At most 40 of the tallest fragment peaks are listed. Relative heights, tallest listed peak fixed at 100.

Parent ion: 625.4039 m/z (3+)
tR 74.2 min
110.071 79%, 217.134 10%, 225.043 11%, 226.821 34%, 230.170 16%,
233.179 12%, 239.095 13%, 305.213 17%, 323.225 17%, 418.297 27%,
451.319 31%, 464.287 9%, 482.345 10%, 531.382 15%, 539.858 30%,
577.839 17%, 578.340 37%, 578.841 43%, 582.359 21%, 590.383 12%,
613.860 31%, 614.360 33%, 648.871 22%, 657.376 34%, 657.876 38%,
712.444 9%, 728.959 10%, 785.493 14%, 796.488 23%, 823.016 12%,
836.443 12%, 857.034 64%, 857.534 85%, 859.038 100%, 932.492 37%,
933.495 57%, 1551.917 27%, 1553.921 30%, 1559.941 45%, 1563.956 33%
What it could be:
1. [TMTpro]-LLK[TMTpro]DTLMK[TMTpro] (very high)
PTMs: a TMTpro tag on the N-terminus, a TMTpro tag on K3 and a TMTpro tag on K8
Chemical formula: C67[13C]21H155N13[15N]6O21S
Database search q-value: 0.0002
Protein match: Pyruvate dehydrogenase E1 component (ace, Q6MQR6)
Protein positions: 289-296
Annotation:
110.071 79% [?], 217.134 10% [?], 225.043 11% [?], 226.821 34% [?], 230.170 16% [?],
233.179 12% [?], 239.095 13% [?], 305.213 17% [whole tag], 323.225 17% [?], 418.297 27% [b1],
451.319 31% [y1], 464.287 9% [?], 482.345 10% [b3 2+], 531.382 15% [b2], 539.858 30% [b4 2+],
577.839 17% [?], 578.340 37% [?], 578.841 43% [?], 582.359 21% [y2], 590.383 12% [b5 2+],
613.860 31% [?], 614.360 33% [?], 648.871 22% [?], 657.376 34% [?], 657.876 38% [?],
712.444 9% [b7 2+], 728.959 10% [y7 2+], 785.493 14% [?], 796.488 23% [y4], 823.016 12% [?],
836.443 12% [?], 857.034 64% [?], 857.534 85% [?], 859.038 100% [?], 932.492 37% [?],
933.495 57% [?], 1551.917 27% [?], 1553.921 30% [?], 1559.941 45% [?], 1563.956 33% [?]

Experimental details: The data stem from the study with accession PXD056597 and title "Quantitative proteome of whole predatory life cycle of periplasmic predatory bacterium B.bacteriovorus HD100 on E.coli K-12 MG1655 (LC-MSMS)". organism=Bdellovibrio bacteriovorus HD100. Recorded for this sample: strain: HD100 and K-12 MG1655; material: cell pellet; genotype: wild type; medium: Ca/HEPES buffer. Protein digestion was performed with trypsin. The mass spectrometer was Orbitrap Fusion Lumos.